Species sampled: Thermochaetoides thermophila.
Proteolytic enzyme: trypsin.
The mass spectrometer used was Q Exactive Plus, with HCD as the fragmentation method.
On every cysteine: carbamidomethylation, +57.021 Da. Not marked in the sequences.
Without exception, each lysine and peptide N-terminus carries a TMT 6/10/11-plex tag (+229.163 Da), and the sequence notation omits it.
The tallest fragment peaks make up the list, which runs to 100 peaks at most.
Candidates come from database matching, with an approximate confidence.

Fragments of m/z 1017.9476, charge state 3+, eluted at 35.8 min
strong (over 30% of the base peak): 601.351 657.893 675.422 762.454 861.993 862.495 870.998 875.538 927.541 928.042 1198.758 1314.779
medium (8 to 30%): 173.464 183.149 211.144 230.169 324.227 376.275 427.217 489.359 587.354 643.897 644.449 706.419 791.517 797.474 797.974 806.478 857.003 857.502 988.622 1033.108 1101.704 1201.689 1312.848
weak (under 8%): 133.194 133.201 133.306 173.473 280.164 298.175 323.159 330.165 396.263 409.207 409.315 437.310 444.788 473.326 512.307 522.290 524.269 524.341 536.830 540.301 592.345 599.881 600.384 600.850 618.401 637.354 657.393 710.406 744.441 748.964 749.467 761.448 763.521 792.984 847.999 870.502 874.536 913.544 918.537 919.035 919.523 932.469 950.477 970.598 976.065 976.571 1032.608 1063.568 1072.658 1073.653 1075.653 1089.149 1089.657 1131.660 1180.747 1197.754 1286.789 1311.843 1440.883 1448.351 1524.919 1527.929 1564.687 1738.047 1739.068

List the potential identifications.
GKFPPSELPLSELPLLLSGELK
Chance of being right: 0.99

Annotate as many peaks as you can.
183.149: LP-CO internal, 211.144: LP internal, 230.169: intact tag, 280.164: PLS-H2O internal, 298.175: PLS internal, 324.227: LPL internal, 330.165: SEL internal, 376.275: y(1), 396.263: b(3)++, 427.217: PSEL internal, 437.310: LPLL internal, 444.788: b(4)++, 489.359: y(2), 524.269: PPSEL internal, 524.341: PLLLS internal, 536.830: b(6)++, 540.301: PLSEL internal, 592.345: b(7)-H2O++, 599.881: y(9)++, 600.384: y(9)++ isotope, 601.351: b(7)++, 618.401: y(3), 637.354: PSELPL internal, 644.449: b(2), 657.893: b(8)++, 675.422: y(4), 706.419: b(9)++, 744.441: y(5)-H2O, 762.454: y(5), 763.521: a(3), 791.517: b(3), 797.474: b(11)-H2O++, 797.974: b(11)-H2O++ isotope, 806.478: b(11)++, 861.993: b(12)-H2O++, 862.495: b(12)-H2O++ isotope, 870.998: b(12)++, 875.538: y(6), 918.537: b(13)-H2O++, 919.035: b(13)-NH3++, 927.541: b(13)++, 928.042: b(13)++ isotope, 976.065: b(14)++, 976.571: b(14)++ isotope, 988.622: y(7), 1032.608: b(15)++, 1033.108: b(15)++ isotope, 1072.658: b(6), 1073.653: b(6) isotope, 1089.149: b(16)++, 1089.657: b(16)++ isotope, 1101.704: y(8), 1180.747: y(9)-H2O, 1198.758: y(9), 1201.689: b(7), 1286.789: a(8), 1311.843: y(10), 1312.848: y(10) isotope, 1314.779: b(8), 1440.883: y(11), 1524.919: b(10), 1527.929: y(12), 1738.047: y(14)

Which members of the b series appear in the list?
b2, b3, b4, b6, b7, b8, b9, b10, b11, b12, b13, b14, b15 and b16.

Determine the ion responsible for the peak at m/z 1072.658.
m/z 1072.658 is b(6): the first 6 residues (GKFPPS), charge 1+.

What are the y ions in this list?
y1, y2, y3, y4, y5, y6, y7, y8, y9, y10, y11, y12 and y14.